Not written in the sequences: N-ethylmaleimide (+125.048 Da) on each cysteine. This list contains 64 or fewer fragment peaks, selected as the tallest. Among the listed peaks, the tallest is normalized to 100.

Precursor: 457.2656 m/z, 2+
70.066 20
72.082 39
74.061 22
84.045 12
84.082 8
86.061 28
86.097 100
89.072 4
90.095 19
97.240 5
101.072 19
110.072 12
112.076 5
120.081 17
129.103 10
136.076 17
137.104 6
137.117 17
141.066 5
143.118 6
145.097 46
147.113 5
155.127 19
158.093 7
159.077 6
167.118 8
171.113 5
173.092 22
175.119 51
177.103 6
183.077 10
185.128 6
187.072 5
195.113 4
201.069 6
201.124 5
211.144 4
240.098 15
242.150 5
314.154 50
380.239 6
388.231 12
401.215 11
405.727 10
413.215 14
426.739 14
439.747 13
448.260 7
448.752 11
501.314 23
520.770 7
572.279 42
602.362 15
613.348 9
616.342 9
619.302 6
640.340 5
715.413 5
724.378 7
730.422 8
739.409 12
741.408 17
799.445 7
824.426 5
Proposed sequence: (+42.01)-RVDNLVR
Assignment confidence: 75%
Neutral mass: 912.517 Da
What each peak is: 72.08 is V immonium, 86.10 is L/I immonium, 158.09 is y1-NH3, 175.12 is y1, 413.22 is b3, 448.26 is prec-H2O 2+, 448.75 is prec-NH3 2+, 501.31 is y4, 616.34 is y5, 640.34 is b5, 715.41 is y6, 739.41 is b6

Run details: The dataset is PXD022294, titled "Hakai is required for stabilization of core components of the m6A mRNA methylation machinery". The sample was sourced from Drosophila melanogaster. Sample conditions: strain: S2R+; material: cells; silac mix: Hakai knockdown (heavy) vs lacZ control knockdown (light), forward. Protease: trypsin. MS instrument: Q Exactive Plus | fragmentation: HCD.